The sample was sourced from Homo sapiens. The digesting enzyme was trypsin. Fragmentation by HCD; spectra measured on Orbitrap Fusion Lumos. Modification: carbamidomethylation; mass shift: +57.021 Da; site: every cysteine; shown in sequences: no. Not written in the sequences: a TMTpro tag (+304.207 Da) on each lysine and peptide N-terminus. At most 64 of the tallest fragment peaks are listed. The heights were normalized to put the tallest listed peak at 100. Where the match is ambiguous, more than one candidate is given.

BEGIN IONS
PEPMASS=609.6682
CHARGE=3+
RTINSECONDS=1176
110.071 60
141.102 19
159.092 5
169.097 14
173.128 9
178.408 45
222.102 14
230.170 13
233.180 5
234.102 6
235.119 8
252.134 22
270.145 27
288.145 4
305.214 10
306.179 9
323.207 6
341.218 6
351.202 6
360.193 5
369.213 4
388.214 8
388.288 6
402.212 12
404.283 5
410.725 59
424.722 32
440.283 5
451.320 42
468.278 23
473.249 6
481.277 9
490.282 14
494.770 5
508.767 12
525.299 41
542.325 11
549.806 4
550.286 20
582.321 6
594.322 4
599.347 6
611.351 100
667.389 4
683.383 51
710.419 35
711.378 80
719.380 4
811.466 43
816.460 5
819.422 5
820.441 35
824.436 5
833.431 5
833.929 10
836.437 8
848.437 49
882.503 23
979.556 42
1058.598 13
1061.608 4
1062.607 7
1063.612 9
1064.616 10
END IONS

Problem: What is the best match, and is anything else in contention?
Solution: YGWHPATVCK
Probability: 99%

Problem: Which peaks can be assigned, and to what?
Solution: imm. H (110.071); internal-PA-CO (141.102); imm. W (159.092); internal-PA (169.097); internal-HP (235.119); internal-PAT-H2O (252.134); internal-PAT (270.145); cleaved tag (305.214); y2++ (306.179); internal-PATV (369.213); b4++ (424.722); a1 (440.283); y1 (451.320); b1 (468.278); b5++ (473.249); y6-H2O++ (481.277); y6++ (490.282); b6++ (508.767); b2 (525.299); y7-H2O++ (549.806); b7-H2O++ (550.286); y2-NH3 (594.322); y2 (611.351); a3 (683.383); y3 (710.419); b3 (711.378); y4 (811.466); a4 (820.441); b4 (848.437); y5 (882.503); y6 (979.556)

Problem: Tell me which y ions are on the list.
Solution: y1, y2, y3, y4, y5 and y6.

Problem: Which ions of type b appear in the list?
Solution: b1, b2, b3, b4, b5 and b6.

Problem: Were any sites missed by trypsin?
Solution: The peptide contains none.